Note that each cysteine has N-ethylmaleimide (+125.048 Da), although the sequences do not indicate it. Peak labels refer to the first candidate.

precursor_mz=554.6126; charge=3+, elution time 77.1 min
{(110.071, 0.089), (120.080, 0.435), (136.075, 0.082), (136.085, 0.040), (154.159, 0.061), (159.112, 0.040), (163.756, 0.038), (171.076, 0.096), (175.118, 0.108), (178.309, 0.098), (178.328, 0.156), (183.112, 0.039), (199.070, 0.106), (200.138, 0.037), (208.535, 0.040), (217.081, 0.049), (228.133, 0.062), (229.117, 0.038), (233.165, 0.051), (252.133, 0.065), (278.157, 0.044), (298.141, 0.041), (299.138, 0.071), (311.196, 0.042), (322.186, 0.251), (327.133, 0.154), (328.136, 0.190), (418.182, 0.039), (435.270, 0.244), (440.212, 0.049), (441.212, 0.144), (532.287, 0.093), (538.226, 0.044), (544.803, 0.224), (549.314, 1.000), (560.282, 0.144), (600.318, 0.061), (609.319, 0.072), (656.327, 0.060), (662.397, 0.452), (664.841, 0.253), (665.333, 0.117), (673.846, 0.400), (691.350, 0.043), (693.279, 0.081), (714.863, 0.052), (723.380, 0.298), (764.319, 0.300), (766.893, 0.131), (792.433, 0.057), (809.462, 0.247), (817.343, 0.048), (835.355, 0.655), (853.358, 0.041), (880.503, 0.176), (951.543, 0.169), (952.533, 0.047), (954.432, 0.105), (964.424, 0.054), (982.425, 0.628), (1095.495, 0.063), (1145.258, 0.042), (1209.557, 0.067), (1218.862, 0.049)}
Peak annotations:
175.118  y1 +R
322.186  y2 +F
435.270  y3 +L
549.314  y4 +N
662.397  y5 +L
809.462  y6 +F
880.503  y7 +A
951.543  y8 +A
544.803  y9++ +H
609.319  y10++ +E
673.846  y11++ +E
723.380  y12++ +V
766.893  y13++ +S
217.081  b2 +ES
853.358  b8
532.287  y4-NH3
792.433  y6-NH3
600.318  y10-H2O++
664.841  y11-H2O++
665.333  y11-NH3++
714.863  y12-NH3++
199.070  b2-H2O
298.141  b3-H2O
693.279  b6-H2O
764.319  b7-H2O
835.355  b8-H2O
418.182  b8-H2O++
982.425  b9-H2O
1095.495  b10-H2O
1209.557  b11-H2O
200.138  internal LN-CO
228.133  internal LN
229.117  internal VE
110.071  immonium H
120.080  immonium F
Assignment: ESVEEHAAFLNLFR (confidence 99%)
PTMs: none
Formula: C75H112N20O23
Precursor mass error: -3.0 ppm
Intensity explained: 77%

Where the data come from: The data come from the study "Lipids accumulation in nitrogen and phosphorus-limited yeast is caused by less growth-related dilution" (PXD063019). The study covers Yarrowia lipolytica and Rhodotorula toruloides. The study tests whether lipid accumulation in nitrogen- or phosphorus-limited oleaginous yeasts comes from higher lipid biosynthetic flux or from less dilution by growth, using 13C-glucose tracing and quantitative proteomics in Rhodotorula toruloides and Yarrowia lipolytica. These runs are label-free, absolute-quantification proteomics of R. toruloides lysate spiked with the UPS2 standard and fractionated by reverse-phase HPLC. The sample: strain: IFO0880; material: cells; method: label-free data-dependent acquisition, Orbitrap Fusion Lumos. Peptides were generated by digestion with trypsin. The peptide ions were fragmented by HCD.